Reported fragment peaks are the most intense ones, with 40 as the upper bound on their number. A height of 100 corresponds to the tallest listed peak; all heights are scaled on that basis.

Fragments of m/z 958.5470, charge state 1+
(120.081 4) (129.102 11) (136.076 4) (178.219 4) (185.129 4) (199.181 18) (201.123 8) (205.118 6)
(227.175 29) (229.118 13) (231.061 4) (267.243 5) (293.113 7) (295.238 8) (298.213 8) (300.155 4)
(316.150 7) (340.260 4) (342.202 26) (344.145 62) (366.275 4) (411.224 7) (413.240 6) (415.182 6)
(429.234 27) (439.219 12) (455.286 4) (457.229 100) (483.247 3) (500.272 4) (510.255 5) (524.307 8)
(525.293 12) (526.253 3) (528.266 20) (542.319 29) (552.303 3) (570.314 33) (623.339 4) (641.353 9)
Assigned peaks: y2 +SV = 205.12, b2 +IL = 227.18, b3 +D = 342.20, b4 +D = 457.23, b5 +I = 570.31, b4-H2O = 439.22, b5-H2O = 552.30, a2 = 199.18, a4 = 429.23, a5 = 542.32, internal IA = 185.13, internal LD-CO = 201.12, internal LD = 229.12, internal DD = 231.06, internal IIA = 298.21, internal LDD = 344.15, internal DIIA = 413.24
Ranked matches:
#1 ILDDIIASV 95%
Modifications: none
Theoretical neutral mass: 957.5383 Da
Mass error: +1.5 ppm
Bond coverage: 5 of 8
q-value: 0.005
From protein: Probable JmjC domain-containing histone demethylation protein 2C (JMJD1C, Q15652)
Taxon: Homo sapiens
Measured neutral mass: 957.540 Da
Stretches of unproven order: I6-A7, S8-V9

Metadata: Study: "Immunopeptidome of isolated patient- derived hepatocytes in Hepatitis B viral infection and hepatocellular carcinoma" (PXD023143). The sample derives from Homo sapiens. Recorded for this sample: extract: HLA-I bound peptides (immunoprecipitation). No enzymatic digestion preceded the measurement of these peptides. For these measurements the instrument was Orbitrap Fusion Lumos and fragmentation was done by HCD.